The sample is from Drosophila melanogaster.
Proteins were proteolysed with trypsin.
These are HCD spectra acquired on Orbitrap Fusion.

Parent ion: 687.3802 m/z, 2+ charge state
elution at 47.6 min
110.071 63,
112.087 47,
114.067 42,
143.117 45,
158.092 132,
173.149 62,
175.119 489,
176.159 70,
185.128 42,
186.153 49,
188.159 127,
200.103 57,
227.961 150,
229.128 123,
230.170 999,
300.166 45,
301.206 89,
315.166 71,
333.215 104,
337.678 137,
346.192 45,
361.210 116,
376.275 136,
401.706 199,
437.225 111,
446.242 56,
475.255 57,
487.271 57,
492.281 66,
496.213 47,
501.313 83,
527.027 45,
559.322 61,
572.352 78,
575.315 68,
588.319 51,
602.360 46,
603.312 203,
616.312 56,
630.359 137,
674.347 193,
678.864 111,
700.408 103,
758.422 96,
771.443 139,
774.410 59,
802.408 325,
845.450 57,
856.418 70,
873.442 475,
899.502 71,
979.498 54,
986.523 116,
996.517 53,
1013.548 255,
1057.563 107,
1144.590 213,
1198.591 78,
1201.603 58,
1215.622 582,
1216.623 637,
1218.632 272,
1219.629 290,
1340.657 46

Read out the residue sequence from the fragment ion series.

Since the precursor at m/z 687.3802 has charge 2+, its neutral mass is 1372.746 Da.

The y series goes from the C-terminus, and its starting value is water plus a proton (19.018):
y1 175.119: +156.101 = R
y ion 501.313: +326.194 = unidentified residues
y ion 572.352: +71.039 = A
y ion 700.408: +128.056 = Q
y ion 771.443: +71.035 = A
y ion 899.502: +128.059 = Q
y ion 1013.548: +114.046 = N
From the last y ion to the intact peptide (MH+): 360.21 = M with the terminal +229.16

b ladder (N-terminus first), start = proton (1.007):
b1 361.210: +360.203 = M with the terminal +229.16
b2 475.255: +114.045 = N
b3 603.312: +128.057 = Q
b4 674.347: +71.035 = A
b5 802.408: +128.061 = Q
b6 873.442: +71.034 = A
b7 986.523: +113.081 = L/I
b8 1057.563: +71.040 = A
Taking water and the last b ion from MH+ leaves 298.18 = unidentified residues

Across the two ladders, b 1057.563 to the complement of y 175.119: 142.08 = a gap consistent with A + A

Partial sequence: (tmt)-MNQAQALA(142.08 Da)R. L = Leu or Ile.

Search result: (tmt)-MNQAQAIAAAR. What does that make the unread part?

142.08 Da is AA, whose residues add up to 142.074.
Peptide mass: 1372.745 Da (calculated).

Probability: 99%
Annotation: 175.119 is y1 +R; 501.313 is y5; 572.352 is y6 +A; 700.408 is y7 +Q; 771.443 is y8 +A; 899.502 is y9 +Q; 1013.548 is y10 +N; 361.210 is b1 +(tmt)-M; 475.255 is b2 +N; 603.312 is b3 +Q; 674.347 is b4 +A; 802.408 is b5 +Q; 873.442 is b6 +A; 986.523 is b7 +I; 1057.563 is b8 +A; 158.092 is y1-NH3; 229.128 is y2-NH3; 300.166 is y3-NH3; 996.517 is y10-NH3; 856.418 is b6-NH3; 333.215 is a1; 575.315 is a3; 774.410 is a5; 845.450 is a6; 678.864 is precursor-NH3++; 112.087 is immonium R-NH3; 230.170 is cleaved tag